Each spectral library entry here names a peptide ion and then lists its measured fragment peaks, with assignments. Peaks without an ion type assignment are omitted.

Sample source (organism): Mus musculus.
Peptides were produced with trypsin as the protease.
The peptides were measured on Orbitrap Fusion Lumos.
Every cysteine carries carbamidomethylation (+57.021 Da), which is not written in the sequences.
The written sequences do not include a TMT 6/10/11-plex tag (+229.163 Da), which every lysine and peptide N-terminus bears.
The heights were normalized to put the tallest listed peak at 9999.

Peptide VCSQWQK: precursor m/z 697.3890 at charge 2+
159.092 [392] <immonium W>
230.171 [9999] <tag ion>
301.244 [1927] <a1>
329.239 [1665] <b1>
376.129 [417] <int(CSQ)>
376.276 [2269] <y1>
461.275 [438] <a2>
487.308 [399] <y2-17>
489.270 [875] <b2>
504.335 [1432] <y2>
548.307 [485] <a3>
576.302 [731] <b3>
676.366 [974] <a4>
688.874 [498] <prec-17^2>
690.415 [1114] <y3>
704.361 [1647] <b4>
862.445 [772] <a5>
890.439 [803] <b5>
905.504 [592] <y5>
1018.498 [677] <b6>
1065.535 [1028] <y6>
Assignment confidence: very high

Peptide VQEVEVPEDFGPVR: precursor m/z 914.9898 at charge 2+
155.082 [829] <int(GP)>
169.134 [1859] <int(VP-28)>
175.119 [3413] <y1>
197.129 [920] <int(VP)>
227.103 [645] <int(PE)>
230.171 [9999] <tag ion>
258.109 [626] <int(QE)>
301.244 [3669] <a1>
329.239 [3442] <b1>
342.130 [2120] <int(PED)>
354.214 [2125] <y3-17>
357.178 [641] <int(QEV)>
371.241 [560] <y3>
411.236 [1739] <y4-17>
428.262 [898] <y4>
429.303 [533] <a2>
457.298 [2444] <b2>
558.305 [870] <y5-17>
558.346 [1595] <a3>
575.331 [9979] <y5>
586.341 [4387] <b3>
657.414 [665] <a4>
685.409 [2218] <b4>
690.358 [1177] <y6>
786.457 [995] <a5>
814.452 [5522] <b5>
899.427 [579] <y8-17>
1015.521 [1221] <y9>
1243.632 [637] <y11>
Assignment confidence: very high

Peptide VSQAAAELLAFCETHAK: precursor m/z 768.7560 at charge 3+
120.081 [3091] <immonium F>
133.043 [1056] <immonium C(cam)>
201.087 [1233] <int(AE)>
230.171 [9311] <tag ion>
239.114 [883] <int(TH)>
292.690 [1639] <y3^2>
329.239 [1164] <b1>
376.277 [7079] <y1>
447.314 [8744] <y2>
544.331 [2198] <b3>
584.373 [2727] <y3>
615.368 [4887] <b4>
669.379 [1431] <b5-17>
685.421 [1820] <y4>
686.406 [4724] <b5>
757.442 [5239] <b6>
814.464 [1071] <y5>
858.491 [1084] <a7>
886.485 [9999] <b7>
974.494 [1216] <y6>
999.569 [3791] <b8>
1112.652 [1166] <b9>
1121.564 [1049] <y7>
Assignment confidence: very high

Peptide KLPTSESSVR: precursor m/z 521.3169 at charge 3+
158.093 [1998] <y1-17>
175.119 [8722] <y1>
230.171 [7878] <tag ion>
294.218 [8479] <b1^2>
350.760 [4778] <b2^2>
448.252 [4310] <y4>
449.811 [2214] <b4^2>
493.327 [2304] <b5^2>
515.313 [1466] <prec-18^3>
557.848 [5481] <b6^2>
587.429 [2287] <b1>
592.359 [2979] <b7-18^2>
601.365 [5914] <b7^2>
635.875 [3931] <b8-18^2>
644.880 [3455] <b8^2>
664.327 [2458] <y6>
765.375 [3065] <y7>
862.428 [9999] <y8>
975.512 [3179] <y9>
Assignment confidence: very high